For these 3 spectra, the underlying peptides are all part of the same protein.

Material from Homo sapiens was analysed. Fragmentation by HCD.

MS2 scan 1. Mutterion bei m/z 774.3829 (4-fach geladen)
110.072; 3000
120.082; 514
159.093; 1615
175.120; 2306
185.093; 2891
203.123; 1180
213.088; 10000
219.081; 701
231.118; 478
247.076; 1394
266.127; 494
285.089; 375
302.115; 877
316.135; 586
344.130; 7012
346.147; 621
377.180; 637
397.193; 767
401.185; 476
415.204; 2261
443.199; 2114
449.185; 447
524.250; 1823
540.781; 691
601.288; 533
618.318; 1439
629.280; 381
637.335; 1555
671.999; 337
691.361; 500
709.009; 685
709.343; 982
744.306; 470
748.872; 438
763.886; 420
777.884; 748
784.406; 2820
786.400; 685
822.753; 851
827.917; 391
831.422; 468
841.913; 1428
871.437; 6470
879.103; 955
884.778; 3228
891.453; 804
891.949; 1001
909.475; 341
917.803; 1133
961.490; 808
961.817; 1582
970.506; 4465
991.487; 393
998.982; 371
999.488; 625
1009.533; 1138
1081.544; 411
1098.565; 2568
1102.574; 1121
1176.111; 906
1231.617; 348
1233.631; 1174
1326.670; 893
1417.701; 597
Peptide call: PDMVWDFWSLRPESLHQVSFLFSDR
Assignment confidence: secure, 99%
Also possible: nothing close
Peak annotations:
213.088: b2
344.130: b3
871.437: y7
970.506: y8
884.778: y21+++
110.072: immonium H
185.093: a2
784.406: y6
1098.565: y9
175.120: y1
415.204: a4
443.199: b4
524.250: y4
159.093: immonium W
961.817: y23+++ 13C
637.335: y5
618.318: y10++
247.076: int(DM)
203.123: int(MV-CO)
1233.631: y20++
1009.533: y17++
917.803: y22+++
1102.574: y18++
709.343: b17+++ 13C
1176.111: y19++
1326.670: y21++
302.115: int(WD)
822.753: y20+++
961.490: y23+++
219.081: int(DM-CO)
540.781: y9-H2O++
709.009: b17+++
377.180: y3
999.488: b16++ 13C
346.147: int(DMV)
316.135: a3
601.288: a5
120.082: immonium F
266.127: int(HQ)
231.118: int(MV)
401.185: int(VWD)
744.306: b6
831.422: y14++
449.185: int(WDF)
1081.544: y9-NH3
629.280: b5
998.982: b16++
909.475: y15++

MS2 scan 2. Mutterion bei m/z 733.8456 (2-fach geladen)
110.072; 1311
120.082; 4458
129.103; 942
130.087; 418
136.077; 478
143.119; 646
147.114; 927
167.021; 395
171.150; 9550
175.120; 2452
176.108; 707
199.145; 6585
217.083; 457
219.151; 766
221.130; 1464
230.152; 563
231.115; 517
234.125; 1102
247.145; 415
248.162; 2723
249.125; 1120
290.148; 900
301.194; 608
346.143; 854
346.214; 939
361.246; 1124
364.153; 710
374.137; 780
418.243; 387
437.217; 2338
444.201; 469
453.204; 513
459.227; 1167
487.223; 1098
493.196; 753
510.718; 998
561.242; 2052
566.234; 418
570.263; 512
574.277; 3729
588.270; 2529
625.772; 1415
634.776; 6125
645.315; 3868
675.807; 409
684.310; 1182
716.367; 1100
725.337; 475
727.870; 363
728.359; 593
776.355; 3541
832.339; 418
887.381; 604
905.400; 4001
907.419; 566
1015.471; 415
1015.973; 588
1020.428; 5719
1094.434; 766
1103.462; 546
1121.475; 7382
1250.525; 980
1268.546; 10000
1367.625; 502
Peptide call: VVFTDEMAHFDR
Assignment confidence: secure, 99%
Also possible: nothing close
Peak annotations:
1268.546: y10
171.150: a2
1121.475: y9
199.145: b2
634.776: y10++
1020.428: y8
120.082: immonium F
905.400: y7
645.315: y5
574.277: y4
776.355: y6
175.120: y1
437.217: y3
561.242: y9++
221.130: int(FT-CO)
625.772: y10-H2O++
110.072: immonium H
684.310: y11++
249.125: int(FT)
510.718: y8++
1250.525: y10-H2O
346.214: b3
290.148: y2
346.143: int(FTD-H2O)
219.151: int(VF-CO)
493.196: int(FTDE)
364.153: int(FTD)
887.381: y7-H2O
1103.462: y9-H2O
231.115: int(FT-H2O)
453.204: y7++
1367.625: y11
725.337: precursor-NH3++
444.201: y7-H2O++
217.083: int(TD)
247.145: int(VF)

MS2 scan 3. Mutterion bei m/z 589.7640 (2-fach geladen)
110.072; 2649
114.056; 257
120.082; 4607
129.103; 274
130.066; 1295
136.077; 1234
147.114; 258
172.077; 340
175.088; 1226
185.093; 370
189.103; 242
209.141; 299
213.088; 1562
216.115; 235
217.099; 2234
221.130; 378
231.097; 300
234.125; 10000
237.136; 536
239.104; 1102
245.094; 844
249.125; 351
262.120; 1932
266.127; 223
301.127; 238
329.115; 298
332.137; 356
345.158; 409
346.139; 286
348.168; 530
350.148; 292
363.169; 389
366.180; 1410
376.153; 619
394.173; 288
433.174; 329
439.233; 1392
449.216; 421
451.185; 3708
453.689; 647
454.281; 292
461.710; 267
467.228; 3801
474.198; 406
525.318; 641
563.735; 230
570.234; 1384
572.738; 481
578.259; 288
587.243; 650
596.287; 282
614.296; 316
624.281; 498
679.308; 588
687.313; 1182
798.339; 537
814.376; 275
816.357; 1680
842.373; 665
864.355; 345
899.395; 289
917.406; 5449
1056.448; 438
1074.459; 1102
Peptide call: NFTEVHPDYG
Assignment confidence: secure, 99%
Also possible: nothing close
Peak annotations:
234.125: a2
917.406: y8
120.082: immonium F
467.228: int(TEVH)
451.185: y4
110.072: immonium H
262.120: b2
816.357: y7
213.088: int(PD)
366.180: int(EVH)
570.234: y5-H2O
136.077: immonium Y
687.313: y6
239.104: y2
245.094: b2-NH3
376.153: int(PDY)
798.339: y7-H2O
237.136: int(VH)
348.168: int(EVH-H2O)
449.216: int(VHPD)
345.158: b3-H2O
474.198: b4-H2O
363.169: b3
221.130: int(FT-CO)
185.093: int(PD-CO)
249.125: int(FT)
433.174: y4-H2O
231.097: int(TE)
209.141: int(VH-CO)
350.148: int(HPD)
899.395: y8-H2O
346.139: b3-NH3
461.710: b8-H2O++

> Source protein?
Catalase (CAT, P04040).

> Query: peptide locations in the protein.
VVFTDEMAHFDR (55-66), PDMVWDFWSLRPESLHQVSFLFSDR (179-203), NFTEVHPDYG (481-490).

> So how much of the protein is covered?
A total of 47 of 527 residues (9%).